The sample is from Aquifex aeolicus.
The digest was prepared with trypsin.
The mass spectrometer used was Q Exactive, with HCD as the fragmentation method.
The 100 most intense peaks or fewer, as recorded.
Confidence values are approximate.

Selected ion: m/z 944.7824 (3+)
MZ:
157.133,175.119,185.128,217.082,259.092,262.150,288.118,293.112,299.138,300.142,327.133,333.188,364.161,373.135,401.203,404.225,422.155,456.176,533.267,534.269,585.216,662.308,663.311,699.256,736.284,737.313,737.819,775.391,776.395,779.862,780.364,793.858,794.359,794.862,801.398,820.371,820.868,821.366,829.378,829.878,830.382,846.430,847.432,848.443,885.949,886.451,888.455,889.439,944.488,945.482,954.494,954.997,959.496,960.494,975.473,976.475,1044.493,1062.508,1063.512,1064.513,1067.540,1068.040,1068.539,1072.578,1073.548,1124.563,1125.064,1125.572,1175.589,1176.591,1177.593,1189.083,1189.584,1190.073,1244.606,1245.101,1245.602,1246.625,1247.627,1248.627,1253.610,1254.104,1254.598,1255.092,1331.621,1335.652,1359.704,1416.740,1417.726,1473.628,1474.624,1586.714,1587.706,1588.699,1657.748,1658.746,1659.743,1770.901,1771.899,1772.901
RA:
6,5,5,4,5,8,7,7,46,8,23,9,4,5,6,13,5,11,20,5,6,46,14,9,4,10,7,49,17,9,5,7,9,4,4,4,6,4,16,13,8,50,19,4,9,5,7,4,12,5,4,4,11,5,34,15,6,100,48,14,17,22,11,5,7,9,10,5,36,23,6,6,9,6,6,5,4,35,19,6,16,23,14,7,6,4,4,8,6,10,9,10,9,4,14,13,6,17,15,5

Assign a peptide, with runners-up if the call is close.
YYEENPEHPGSLGIAISEAIEEAASR
Conf.: secure, 99%

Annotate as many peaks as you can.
[(157.133, "int. IA-CO"), (175.119, "y1"), (185.128, "int. IA"), (217.082, "int. SE"), (259.092, "int. EE"), (262.150, "y2"), (288.118, "int. SEA"), (293.112, "int. YE"), (299.138, "a2"), (300.142, "a2 isotope"), (327.133, "b2"), (333.188, "y3"), (364.161, "int. PEH"), (373.135, "int. EEN"), (401.203, "int. AISE"), (404.225, "y4"), (422.155, "int. YEE"), (456.176, "b3"), (533.267, "y5"), (534.269, "y5 isotope"), (585.216, "b4"), (662.308, "y6"), (663.311, "y6 isotope"), (699.256, "b5"), (737.313, "b13^2+"), (737.819, "b13^2+ isotope"), (775.391, "y7"), (776.395, "y7 isotope"), (793.858, "b14^2+"), (794.359, "b14^2+ isotope"), (794.862, "b14^2+ 2nd isotope"), (820.371, "b15-H2O^2+"), (820.868, "b15-NH3^2+"), (821.366, "b15-NH3^2+ isotope"), (829.378, "b15^2+"), (829.878, "b15^2+ isotope"), (830.382, "b15^2+ 2nd isotope"), (846.430, "y8"), (847.432, "y8 isotope"), (848.443, "y8 2nd isotope"), (954.494, "y19^2+"), (954.997, "y19^2+ isotope"), (975.473, "y9"), (976.475, "y9 isotope"), (1044.493, "y10-H2O"), (1062.508, "y10"), (1063.512, "y10 isotope"), (1064.513, "y10 2nd isotope"), (1067.540, "y21^2+"), (1068.040, "y21^2+ isotope"), (1068.539, "y21^2+ 2nd isotope"), (1124.563, "y22^2+"), (1125.064, "y22^2+ isotope"), (1125.572, "y22^2+ 2nd isotope"), (1175.589, "y11"), (1176.591, "y11 isotope"), (1177.593, "y11 2nd isotope"), (1189.083, "y23^2+"), (1189.584, "y23^2+ isotope"), (1244.606, "y24-H2O^2+"), (1245.101, "y24-H2O^2+ isotope"), (1245.602, "y24-H2O^2+ 2nd isotope"), (1246.625, "y12"), (1247.627, "y12 isotope"), (1248.627, "y12 2nd isotope"), (1253.610, "y24^2+"), (1254.104, "y24^2+ isotope"), (1254.598, "y24^2+ 2nd isotope"), (1255.092, "y24^2+ 3rd isotope"), (1359.704, "y13"), (1416.740, "y14"), (1473.628, "b13"), (1474.624, "b13 isotope"), (1586.714, "b14"), (1587.706, "b14 isotope"), (1588.699, "b14 2nd isotope"), (1657.748, "b15"), (1658.746, "b15 isotope"), (1659.743, "b15 2nd isotope")]

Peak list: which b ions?
b2, b3, b4, b5, b13, b14 and b15.